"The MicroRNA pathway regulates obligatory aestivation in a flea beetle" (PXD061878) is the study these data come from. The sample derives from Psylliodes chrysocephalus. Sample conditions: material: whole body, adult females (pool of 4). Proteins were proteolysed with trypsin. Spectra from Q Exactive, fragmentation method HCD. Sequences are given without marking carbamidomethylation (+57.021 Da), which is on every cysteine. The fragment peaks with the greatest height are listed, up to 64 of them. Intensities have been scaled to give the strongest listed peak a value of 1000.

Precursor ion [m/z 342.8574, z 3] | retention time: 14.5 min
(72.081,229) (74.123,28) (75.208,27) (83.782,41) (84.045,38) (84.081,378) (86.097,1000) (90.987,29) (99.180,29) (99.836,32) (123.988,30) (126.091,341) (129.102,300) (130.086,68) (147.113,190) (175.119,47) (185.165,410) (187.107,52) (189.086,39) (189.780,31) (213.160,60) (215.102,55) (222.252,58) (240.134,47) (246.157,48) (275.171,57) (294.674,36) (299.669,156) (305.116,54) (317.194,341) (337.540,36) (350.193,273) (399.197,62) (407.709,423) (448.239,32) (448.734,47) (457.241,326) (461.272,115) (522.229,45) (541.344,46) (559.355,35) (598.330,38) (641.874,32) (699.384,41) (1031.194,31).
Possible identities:
- LVDTHSVQK (prob. 99%)
PTMs: none
Molecular formula: C44H75N13O15
Theoretical neutral mass: 1025.5506 Da
Share of listed intensity explained: 74%
Bonds covered: 7 of 8
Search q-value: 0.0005
Protein's organism: Psylliodes chrysocephalus
Neutral mass: 1025.550 Da
Order not shown by the fragments: S6-V7
Peak identities: imm. L/I 86.097 | y7++ 407.709 | a2 185.165 | imm. K-NH3 84.081 | y8++ 457.241 | y1-H2O 129.102 | y6++ 350.193 | imm. V 72.081 | y1 147.113 | y5++ 299.669 | y4 461.272 | y1-NH3 130.086 | y7-NH3++ 399.197 | b2 213.160 | y2 275.171 | internal VD 215.102 | internal SV 187.107 | y6 699.384 | y5 598.330 | imm. Q-NH3 84.045 | y8-H2O++ 448.239